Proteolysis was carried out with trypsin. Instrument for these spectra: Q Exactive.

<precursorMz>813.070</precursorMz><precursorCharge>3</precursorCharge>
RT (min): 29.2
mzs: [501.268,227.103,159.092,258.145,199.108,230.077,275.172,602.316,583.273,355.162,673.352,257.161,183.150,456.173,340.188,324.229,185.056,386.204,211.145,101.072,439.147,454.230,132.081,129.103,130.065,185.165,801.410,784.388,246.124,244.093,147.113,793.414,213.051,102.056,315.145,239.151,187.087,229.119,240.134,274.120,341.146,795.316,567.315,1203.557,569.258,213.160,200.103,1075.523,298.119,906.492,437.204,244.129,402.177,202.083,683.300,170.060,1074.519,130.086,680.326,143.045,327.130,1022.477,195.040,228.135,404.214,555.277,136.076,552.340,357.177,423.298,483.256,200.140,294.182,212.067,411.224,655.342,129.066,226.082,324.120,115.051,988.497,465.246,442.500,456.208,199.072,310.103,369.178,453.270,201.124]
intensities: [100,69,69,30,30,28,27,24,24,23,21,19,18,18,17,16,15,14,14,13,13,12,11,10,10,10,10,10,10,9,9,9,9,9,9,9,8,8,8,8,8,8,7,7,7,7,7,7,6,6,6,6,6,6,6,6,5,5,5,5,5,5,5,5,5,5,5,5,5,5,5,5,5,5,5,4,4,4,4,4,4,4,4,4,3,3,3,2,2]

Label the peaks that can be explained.
147.113 y1 | 275.172 y2 | 404.214 y3 | 501.268 y4 | 602.316 y5 | 673.352 y6 | 801.410 y7 | 1074.519 y9 | 1203.557 y10 | 230.077 b2 | 327.130 b3 | 456.173 b4 | 569.258 b5 | 683.300 b6 | 1022.477 b9 | 129.103 y1-H2O | 130.086 y1-NH3 | 257.161 y2-H2O | 258.145 y2-NH3 | 386.204 y3-H2O | 483.256 y4-H2O | 655.342 y6-H2O | 784.388 y7-NH3 | 212.067 b2-H2O | 213.051 b2-NH3 | 310.103 b3-NH3 | 439.147 b4-NH3 | 795.316 b7-NH3 | 202.083 a2 | 183.150 int(PI-CO) | 185.165 int(LV-CO) | 199.108 int(TP) | 200.103 int(QA) | 200.140 int(IN-CO) | 201.124 int(VE-CO) | 211.145 int(PI) | 213.160 int(LV) | 226.082 int(NE-H2O) | 227.103 int(PE) | 228.135 int(IN) | 229.119 int(VE) | 244.093 int(NE) | 246.124 int(SW-CO) | 274.120 int(SW) | 315.145 int(WQ) | 324.229 int(PIL) | 340.188 int(PEI) | 341.146 int(NPE) | 355.162 int(PEQ) | 357.177 int(EIN) | 402.177 int(SWQ) | 423.298 int(PILV) | 453.270 int(EPIL) | 454.230 int(NPEI) | 456.208 int(TPEQ) | 552.340 int(PILVE) | 583.273 int(PEINE) | 680.326 int(PEINEP) | 101.072 immonium Q | 102.056 immonium E | 159.092 immonium W | 1075.523 y9+i

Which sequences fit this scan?
#1 DNPEINEPILVESWQATPEQK (99%)

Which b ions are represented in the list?
b2, b3, b4, b5, b6 and b9.